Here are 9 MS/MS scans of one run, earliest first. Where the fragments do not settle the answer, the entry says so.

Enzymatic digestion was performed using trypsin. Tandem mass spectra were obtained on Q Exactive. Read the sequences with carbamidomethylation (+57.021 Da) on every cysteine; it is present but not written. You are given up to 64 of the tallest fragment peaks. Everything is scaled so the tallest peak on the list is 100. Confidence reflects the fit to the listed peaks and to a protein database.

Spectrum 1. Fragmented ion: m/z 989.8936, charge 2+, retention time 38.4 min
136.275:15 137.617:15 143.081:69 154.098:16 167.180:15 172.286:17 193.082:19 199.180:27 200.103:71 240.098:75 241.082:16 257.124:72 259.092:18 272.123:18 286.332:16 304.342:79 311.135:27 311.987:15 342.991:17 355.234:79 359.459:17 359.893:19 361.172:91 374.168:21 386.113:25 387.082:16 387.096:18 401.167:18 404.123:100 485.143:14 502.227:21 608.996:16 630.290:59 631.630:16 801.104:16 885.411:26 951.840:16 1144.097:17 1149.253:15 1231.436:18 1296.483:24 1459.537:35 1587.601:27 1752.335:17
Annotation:
y2+	193.082
b2+	143.081
b3+	272.123
b4+	401.167
b11+	1231.436
b13+	1459.537
b14+	1587.601
y4-H2O+	374.168
y5-H2O+	502.227
b12-CH4SO+	1296.483
Top hit: AAEEMM(ox)NDAHDEVQQASS (medium, 65%); or AAEEM(ox)MNDAHDEVQQASS (very low, 25%)

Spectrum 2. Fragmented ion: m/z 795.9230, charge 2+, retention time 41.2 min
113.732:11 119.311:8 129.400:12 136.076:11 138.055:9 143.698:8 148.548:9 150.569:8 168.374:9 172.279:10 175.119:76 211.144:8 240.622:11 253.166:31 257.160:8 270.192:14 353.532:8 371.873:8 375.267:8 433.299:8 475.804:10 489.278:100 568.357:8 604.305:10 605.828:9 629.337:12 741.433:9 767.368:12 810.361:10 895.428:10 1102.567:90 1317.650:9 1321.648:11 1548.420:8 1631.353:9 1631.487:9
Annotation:
y1+	175.119
y4+	489.278
y5+	604.305
y6+	767.368
y7+	895.428
y11+	1321.648
b2+	270.192
b5+	568.357
b9+	1102.567
b11+	1317.650
y2-NH3+	257.160
b2-NH3+	253.166
imm Y	136.076
Top hit: LRGLQQQYDSQVR (high, 99%)
Backbone bonds with an ion: 8 of 12 | Residues the ladder does not order: L1-R2, G3-Q5, S10-Q11

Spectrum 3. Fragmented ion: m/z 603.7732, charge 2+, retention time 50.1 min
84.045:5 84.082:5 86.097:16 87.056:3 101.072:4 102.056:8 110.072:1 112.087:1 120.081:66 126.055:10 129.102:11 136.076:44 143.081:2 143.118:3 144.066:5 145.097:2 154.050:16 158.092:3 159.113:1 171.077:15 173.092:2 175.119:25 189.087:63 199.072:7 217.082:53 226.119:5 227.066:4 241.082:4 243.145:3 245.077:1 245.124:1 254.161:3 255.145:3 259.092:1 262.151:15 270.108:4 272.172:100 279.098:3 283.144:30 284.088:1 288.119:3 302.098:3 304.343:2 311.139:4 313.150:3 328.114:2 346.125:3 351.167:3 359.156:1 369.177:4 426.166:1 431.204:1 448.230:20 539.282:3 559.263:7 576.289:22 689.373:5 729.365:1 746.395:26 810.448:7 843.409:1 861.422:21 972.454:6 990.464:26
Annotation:
y1+	175.119
y2+	262.151
y3+	448.230
y4+	576.289
y5+	689.373
y6+	746.395
y7+	861.422
y8+	990.464
b2+	217.082
b3+	346.125
y1-NH3+	158.092
y2-NH3+	245.124
y3-NH3+	431.204
y4-NH3+	559.263
y6-NH3+	729.365
y7-H2O+	843.409
y8-H2O+	972.454
b2-H2O+	199.072
b3-H2O+	328.114
a2+	189.087
ED-H2O internal	227.066
EE-H2O internal	241.082
ED internal	245.077
EE internal	259.092
EDG-H2O internal	284.088
EDG internal	302.098
imm E-H2O	84.045
imm L/I	86.097
imm Q	101.072
imm E	102.056
imm R-NH3	112.087
Top hit: SEEDGLQWSR (high, 99%)
Backbone bonds with an ion: 8 of 9 | Residues the ladder does not order: S1-E2

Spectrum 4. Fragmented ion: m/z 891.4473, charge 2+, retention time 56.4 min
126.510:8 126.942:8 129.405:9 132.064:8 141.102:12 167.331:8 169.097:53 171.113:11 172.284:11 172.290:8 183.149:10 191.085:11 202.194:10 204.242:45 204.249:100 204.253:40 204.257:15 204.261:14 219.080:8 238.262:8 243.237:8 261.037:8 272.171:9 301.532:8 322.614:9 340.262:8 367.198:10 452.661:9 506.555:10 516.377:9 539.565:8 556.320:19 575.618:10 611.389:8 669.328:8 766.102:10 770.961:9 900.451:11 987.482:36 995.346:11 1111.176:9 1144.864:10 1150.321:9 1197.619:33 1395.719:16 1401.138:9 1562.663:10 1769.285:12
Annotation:
y2+	272.171
y5+	556.320
y8+	900.451
y9+	987.482
y11+	1197.619
y13+	1395.719
b2+	219.080
a2+	191.085
Top hit: SMPAPTPISTQDGINPR (fairly high, 90%)
Backbone bonds with an ion: 7 of 16 | Residues the ladder does not order: S1-M2, P3-A4, P5-T6, P7-I8, T10-D12, G13-N15, P16-R17

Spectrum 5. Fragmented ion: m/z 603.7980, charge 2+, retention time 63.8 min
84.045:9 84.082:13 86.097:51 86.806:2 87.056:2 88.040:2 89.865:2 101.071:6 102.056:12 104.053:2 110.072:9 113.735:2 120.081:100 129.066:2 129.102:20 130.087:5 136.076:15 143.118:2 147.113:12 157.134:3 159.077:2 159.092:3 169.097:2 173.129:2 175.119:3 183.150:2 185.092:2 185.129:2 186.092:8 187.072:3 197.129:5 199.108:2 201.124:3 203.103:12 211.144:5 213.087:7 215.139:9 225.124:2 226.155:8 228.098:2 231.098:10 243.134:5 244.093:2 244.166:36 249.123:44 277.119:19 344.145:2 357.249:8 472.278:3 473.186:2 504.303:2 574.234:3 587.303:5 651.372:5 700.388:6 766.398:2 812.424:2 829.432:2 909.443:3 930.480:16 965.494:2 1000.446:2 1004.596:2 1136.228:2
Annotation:
y1+	147.113
y2+	244.166
y3+	357.249
y4+	472.278
y5+	587.303
y6+	700.388
y7+	829.432
y8+	930.480
b2+	277.119
y1-H2O+	129.102
y1-NH3+	130.087
y2-H2O+	226.155
a2+	249.123
LP-CO internal	183.150
ET-CO internal	203.103
LP internal	211.144
ET-H2O internal	213.087
EL-CO internal	215.139
EL-H2O internal	225.124
ET internal	231.098
EL internal	243.134
LDD internal	344.145
ELDD internal	473.186
imm E-H2O	84.045
imm K-NH3	84.082
imm L/I	86.097
imm D	88.040
imm E	102.056
imm F	120.081
Top hit: FETELDDLPK (high, 99%)
Backbone bonds with an ion: 8 of 9 | Residues the ladder does not order: F1-E2

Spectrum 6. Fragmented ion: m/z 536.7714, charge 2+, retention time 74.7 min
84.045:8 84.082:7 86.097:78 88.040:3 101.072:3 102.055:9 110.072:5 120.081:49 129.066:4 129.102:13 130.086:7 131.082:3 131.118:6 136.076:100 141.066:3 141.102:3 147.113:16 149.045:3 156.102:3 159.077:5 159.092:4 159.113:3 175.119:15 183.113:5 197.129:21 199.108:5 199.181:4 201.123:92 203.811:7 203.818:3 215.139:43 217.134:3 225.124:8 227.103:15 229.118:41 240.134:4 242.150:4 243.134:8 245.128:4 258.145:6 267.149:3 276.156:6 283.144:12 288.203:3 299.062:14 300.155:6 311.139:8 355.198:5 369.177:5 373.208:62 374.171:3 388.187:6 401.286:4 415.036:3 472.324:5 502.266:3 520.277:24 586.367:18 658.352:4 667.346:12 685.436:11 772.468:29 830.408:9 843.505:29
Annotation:
y1+	147.113
y2+	276.156
y3+	373.208
y4+	520.277
y5+	667.346
y6+	830.408
b2+	243.134
y1-H2O+	129.102
y1-NH3+	130.086
y2-H2O+	258.145
y3-H2O+	355.198
y4-H2O+	502.266
b2-H2O+	225.124
b3-H2O+	388.187
a1+	102.055
a2+	215.139
PE-CO internal	199.108
FP-CO internal	217.134
PE internal	227.103
FP internal	245.128
YF-CO internal	283.144
YF internal	311.139
FPE internal	374.171
imm E-H2O	84.045
imm K-NH3	84.082
imm L/I	86.097
imm F	120.081
imm Y	136.076
Top hit: ELYFFPEK (high, 99%)
Backbone bonds with an ion: 6 of 7 | Residues the ladder does not order: E1-L2
Probable co-eluting peptide: DLASVNALLR/2 at m/z 536.31, with y1+ 175.119, b2+ 229.118, y2+ 288.203, b3+ 300.155, y3+ 401.286, y4+ 472.324, y5+ 586.367, y6+ 685.436, y7+ 772.468, y8+ 843.505

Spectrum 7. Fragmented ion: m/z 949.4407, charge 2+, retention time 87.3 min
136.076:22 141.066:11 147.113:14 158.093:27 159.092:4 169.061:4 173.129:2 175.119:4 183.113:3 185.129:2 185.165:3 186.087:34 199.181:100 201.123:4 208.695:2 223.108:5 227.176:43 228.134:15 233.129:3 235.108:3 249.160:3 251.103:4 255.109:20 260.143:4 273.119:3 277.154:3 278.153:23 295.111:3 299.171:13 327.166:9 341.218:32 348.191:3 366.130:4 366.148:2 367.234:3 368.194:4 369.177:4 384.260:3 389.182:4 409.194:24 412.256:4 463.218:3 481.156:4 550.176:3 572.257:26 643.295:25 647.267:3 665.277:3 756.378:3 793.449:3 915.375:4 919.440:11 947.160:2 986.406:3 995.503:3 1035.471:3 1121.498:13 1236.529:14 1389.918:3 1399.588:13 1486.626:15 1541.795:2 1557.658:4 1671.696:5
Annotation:
y1+	147.113
y2+	278.153
y9+	1121.498
y10+	1236.529
y11+	1399.588
y12+	1486.626
y13+	1557.658
y14+	1671.696
b2+	227.176
b3+	341.218
b4+	412.256
y2-H2O+	260.143
a2+	199.181
a4+	384.260
NA-CO internal	158.093
LA internal	185.129
NA internal	186.087
SY-CO internal	223.108
IN internal	228.134
AY internal	235.108
YL-CO internal	249.160
SY internal	251.103
NAS-H2O internal	255.109
NAS internal	273.119
YL internal	277.154
INA internal	299.171
YLA internal	348.191
SYD internal	366.130
ADYL internal	463.218
imm Y	136.076
Top hit: LINASYDADYLAYM(ox)MK (high, 98%)
Backbone bonds with an ion: 8 of 15 | Residues the ladder does not order: A8-M14

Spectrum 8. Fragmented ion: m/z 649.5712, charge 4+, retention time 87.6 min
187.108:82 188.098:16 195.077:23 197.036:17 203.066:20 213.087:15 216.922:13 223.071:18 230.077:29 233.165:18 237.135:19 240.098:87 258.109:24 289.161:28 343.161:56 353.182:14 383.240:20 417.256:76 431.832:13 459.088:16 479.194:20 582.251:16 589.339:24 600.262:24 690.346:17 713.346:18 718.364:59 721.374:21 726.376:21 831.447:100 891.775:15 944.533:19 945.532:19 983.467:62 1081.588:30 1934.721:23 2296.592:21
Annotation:
y3+	417.256
y5+	718.364
y6+	831.447
y7+	944.533
y8+	1081.588
b2+	258.109
b5+	600.262
b6+	713.346
b2-H2O+	240.098
b3-H2O+	353.182
b5-H2O+	582.251
DN internal	230.077
VH internal	237.135
LDN internal	343.161
y7+ 13C	945.532
Top hit: EQLDNLETGWNDVHILWDNRK (fairly high, 90%)
Backbone bonds with an ion: 8 of 20 | Residues the ladder does not order: E1-Q2, L3-N5, E7-V13, W17-D18, N19-K21

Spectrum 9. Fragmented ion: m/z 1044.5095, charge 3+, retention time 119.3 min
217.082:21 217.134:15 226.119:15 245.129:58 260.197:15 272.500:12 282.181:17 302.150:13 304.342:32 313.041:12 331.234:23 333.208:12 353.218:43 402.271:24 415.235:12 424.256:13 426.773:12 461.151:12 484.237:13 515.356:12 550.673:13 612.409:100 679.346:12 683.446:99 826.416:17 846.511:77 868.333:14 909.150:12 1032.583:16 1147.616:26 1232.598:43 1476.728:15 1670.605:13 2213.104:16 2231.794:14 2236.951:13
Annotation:
y2+	260.197
y3+	331.234
y4+	402.271
y5+	515.356
y6+	612.409
y7+	683.446
y8+	846.511
y9+	1032.583
y10+	1147.616
b10+	1232.598
b12+	1476.728
b2-H2O+	226.119
SE internal	217.082
PF-CO internal	217.134
PF internal	245.129
API internal	282.181
PGF internal	302.150
APIA internal	353.218
PGFL internal	415.235
SEED internal	461.151
PGFLTY internal	679.346
Top hit: DKPGFLTYFYPFYSEEDWYAPIAALK (fairly high, 90%)
Backbone bonds with an ion: 11 of 25 | Residues the ladder does not order: D1-Y10, P11-F12, Y13-E16, L25-K26